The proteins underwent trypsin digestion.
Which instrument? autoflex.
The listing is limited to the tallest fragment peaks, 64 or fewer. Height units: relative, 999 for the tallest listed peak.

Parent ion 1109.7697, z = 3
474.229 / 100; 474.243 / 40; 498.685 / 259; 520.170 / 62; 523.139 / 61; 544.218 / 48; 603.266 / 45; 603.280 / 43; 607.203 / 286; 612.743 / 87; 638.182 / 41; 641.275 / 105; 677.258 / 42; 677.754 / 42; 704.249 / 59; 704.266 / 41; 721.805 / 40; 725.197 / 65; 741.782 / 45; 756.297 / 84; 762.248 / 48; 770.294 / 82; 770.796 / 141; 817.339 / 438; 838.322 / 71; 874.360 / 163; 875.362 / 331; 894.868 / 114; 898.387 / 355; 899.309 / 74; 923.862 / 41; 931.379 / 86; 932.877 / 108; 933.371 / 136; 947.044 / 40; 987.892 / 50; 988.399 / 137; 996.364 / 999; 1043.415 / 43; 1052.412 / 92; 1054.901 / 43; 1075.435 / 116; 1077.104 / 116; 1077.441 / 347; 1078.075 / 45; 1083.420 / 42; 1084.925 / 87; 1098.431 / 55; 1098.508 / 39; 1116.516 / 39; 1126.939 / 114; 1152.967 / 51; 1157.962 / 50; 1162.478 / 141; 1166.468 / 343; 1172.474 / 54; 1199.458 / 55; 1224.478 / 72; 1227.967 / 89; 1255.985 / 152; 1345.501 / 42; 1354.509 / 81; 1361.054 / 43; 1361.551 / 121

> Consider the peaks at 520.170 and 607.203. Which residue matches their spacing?
Taking the difference yields 87.033, in agreement with serine (S), residue mass 87.032.

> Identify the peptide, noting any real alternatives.
  M(+15.99)QEDSPLGGGSSGEDDPLGEEDLPS(+79.97)EEDSPR, 0.90
  M(+15.99)QEDSPLGGGSSGEDDPLGEEDLPSEEDS(+79.97)PR, 0.10
These differ only in where the modification sits.

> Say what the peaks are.
y4 = 474.229, y7 = 899.309, y8 = 996.364, y8^2 = 498.685, y10 = 1224.478, y10^2 = 612.743, y11^2 = 677.258, y12^2 = 741.782, y13^2 = 770.294, y15^2 = 875.362, y16^2 = 932.877, y18^2 = 1054.901, y19^2 = 1083.420, y20^2 = 1126.939, y24^2 = 1255.985, y26^2 = 1361.054, b4 = 520.170, b5 = 607.203, b6 = 704.249, b7 = 817.339, b8 = 874.360, b9 = 931.379, b10 = 988.399, b11 = 1075.435, b12 = 1162.478, y8-H3PO4 = 898.387, y16-H2O^2 = 923.862, parent-H3PO4^3 = 1077.104, internal-PS(+79.97)EE = 523.139, internal-PLGEED = 641.275, internal-PS(+79.97)EEDS = 725.197, y11^2 iso1 = 677.754, y13^2 iso1 = 770.796, y16^2 iso1 = 933.371, parent-H3PO4^3 iso1 = 1077.441, y26^2 iso1 = 1361.551